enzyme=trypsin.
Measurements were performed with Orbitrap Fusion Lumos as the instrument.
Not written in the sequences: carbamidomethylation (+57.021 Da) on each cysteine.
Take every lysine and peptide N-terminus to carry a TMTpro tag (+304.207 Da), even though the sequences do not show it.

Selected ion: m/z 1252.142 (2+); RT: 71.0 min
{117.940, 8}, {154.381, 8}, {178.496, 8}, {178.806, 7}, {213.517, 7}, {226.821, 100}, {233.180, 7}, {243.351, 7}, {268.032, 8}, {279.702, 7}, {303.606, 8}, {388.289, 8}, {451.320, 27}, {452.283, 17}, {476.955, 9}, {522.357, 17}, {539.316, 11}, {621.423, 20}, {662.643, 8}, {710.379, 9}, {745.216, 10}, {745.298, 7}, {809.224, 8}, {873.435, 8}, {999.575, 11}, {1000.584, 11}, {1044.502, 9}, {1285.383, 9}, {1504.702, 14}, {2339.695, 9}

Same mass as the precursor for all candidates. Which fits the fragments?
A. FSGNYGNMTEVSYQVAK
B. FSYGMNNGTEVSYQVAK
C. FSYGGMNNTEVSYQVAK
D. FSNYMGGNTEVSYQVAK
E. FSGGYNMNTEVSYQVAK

Chosen: A (FSGNYGNMTEVSYQVAK). The counts of b and y ions that match are 10 for A, 7 for B, 7 for C, 7 for D and 7 for E.

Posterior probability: 99%
Peak identities: 451.320 is y1; 452.283 is b1; 522.357 is y2; 539.316 is b2; 621.423 is y3; 710.379 is b4; 873.435 is b5; 999.575 is y6; 1000.584 is y6 M+1; 1044.502 is b7; 1504.702 is b11